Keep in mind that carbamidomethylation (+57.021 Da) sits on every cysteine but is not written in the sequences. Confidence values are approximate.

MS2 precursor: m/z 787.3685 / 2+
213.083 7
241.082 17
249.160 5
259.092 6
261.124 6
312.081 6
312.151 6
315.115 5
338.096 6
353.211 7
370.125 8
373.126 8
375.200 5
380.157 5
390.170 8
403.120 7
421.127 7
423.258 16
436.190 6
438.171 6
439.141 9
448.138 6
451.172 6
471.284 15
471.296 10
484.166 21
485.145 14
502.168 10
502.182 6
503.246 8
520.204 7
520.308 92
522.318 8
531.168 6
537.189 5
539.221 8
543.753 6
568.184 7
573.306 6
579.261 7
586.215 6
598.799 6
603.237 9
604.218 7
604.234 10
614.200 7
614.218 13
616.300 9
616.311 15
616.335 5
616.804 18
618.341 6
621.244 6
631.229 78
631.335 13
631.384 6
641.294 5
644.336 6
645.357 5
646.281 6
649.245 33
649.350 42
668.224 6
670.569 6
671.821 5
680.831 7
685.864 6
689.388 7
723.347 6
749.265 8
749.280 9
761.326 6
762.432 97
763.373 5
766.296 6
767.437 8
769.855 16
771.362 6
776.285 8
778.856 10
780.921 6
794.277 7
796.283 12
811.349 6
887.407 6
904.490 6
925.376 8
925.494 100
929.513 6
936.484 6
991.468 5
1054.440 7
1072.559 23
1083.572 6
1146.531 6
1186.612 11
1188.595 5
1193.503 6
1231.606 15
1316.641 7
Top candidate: EEENFYLEPYLK
Reliability: firm
Molecular formula: C74H104N14O24
Precursor error: -7.8 ppm
Matched intensity: 53%
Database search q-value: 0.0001
Neutral mass: 1572.722 Da
Stretches of unproven order: Y10-K12
Fragment matches:
y3: 423.258
y4: 520.308
y5: 649.350
y6: 762.432
y7: 925.494
y8: 1072.559
y9: 1186.612
b2: 259.092
b4: 502.182
b5: 649.245
b7: 925.376
b8: 1054.440
y5-H2O: 631.335
b2-H2O: 241.082
b3-H2O: 370.125
b4-H2O: 484.166
b4-NH3: 485.145
b5-H2O: 631.229
a5: 621.244
precursor-NH3^2: 778.856
internal-PY: 261.124
internal-YLEP: 503.246
internal-EENF: 520.204

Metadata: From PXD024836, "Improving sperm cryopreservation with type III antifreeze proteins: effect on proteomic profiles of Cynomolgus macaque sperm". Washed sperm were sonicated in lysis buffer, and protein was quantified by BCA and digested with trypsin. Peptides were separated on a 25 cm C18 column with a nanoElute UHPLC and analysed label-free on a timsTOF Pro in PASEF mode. Experimental condition: organism: Macaca fascicularis; material: sperm. The digest was prepared with trypsin. Mass spectrometer used: timsTOF Pro.